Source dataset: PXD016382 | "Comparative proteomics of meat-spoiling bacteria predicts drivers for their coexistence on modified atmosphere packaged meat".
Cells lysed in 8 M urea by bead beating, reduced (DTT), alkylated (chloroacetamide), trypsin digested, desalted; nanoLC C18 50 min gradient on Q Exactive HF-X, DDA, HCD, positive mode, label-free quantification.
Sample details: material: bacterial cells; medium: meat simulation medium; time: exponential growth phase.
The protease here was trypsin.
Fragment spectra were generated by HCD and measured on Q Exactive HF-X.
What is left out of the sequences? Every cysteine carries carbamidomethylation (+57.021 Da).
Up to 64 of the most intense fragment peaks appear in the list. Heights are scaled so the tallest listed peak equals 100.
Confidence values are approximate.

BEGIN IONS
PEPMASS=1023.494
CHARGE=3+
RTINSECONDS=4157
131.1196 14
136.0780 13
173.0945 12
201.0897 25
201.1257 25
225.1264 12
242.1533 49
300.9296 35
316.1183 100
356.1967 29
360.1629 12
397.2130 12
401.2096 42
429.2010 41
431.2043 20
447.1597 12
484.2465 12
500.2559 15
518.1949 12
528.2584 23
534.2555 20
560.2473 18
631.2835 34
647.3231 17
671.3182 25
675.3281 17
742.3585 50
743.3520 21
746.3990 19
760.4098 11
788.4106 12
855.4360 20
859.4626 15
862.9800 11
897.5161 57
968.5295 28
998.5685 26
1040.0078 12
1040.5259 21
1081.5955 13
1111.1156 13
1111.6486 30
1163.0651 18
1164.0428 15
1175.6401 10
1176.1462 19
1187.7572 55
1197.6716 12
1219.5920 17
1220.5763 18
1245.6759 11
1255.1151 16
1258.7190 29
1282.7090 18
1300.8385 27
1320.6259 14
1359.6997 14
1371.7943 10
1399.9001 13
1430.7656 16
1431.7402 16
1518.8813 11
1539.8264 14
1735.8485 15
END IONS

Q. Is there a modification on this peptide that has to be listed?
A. Negative.

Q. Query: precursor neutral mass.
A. A neutral mass of 3067.460 Da follows from (m/z − 1.00728) × 3.

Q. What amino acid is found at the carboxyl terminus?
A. Residue: lysine (K).

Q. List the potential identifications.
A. AEDIMALDMTELSSMADYILIAHGNSEK
Probability: 99%
Other contenders: -

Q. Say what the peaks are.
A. 316.1183 is b3; 742.3585 is y7; 401.2096 is a4; 429.2010 is b4; 631.2835 is b6; 968.5295 is y9; 201.0897 is b2; 671.3182 is y6; 534.2555 is y5; 855.4360 is y8; 1163.0651 is y21^2; 560.2473 is b5; 1219.5920 is y22^2; 1255.1151 is y23^2; 1430.7656 is y13; 1735.8485 is y16; 1359.6997 is y12; 1320.6259 is y24^2; 136.0780 is Imm-Y; 1081.5955 is y10; 1040.0078 is y19^2; 173.0945 is a2; 360.1629 is internal DIM

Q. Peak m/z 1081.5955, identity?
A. The ion observed at m/z 1081.5955 is y10. It represents the last 10 residues (ILIAHGNSEK), charge 1+.

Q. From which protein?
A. Ribosomal silencing factor RsfS (rsfS, A0A2X0QDF1, Brochothrix thermosphacta), residues 20 to 47.

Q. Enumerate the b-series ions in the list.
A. b2, b3, b4, b5 and b6.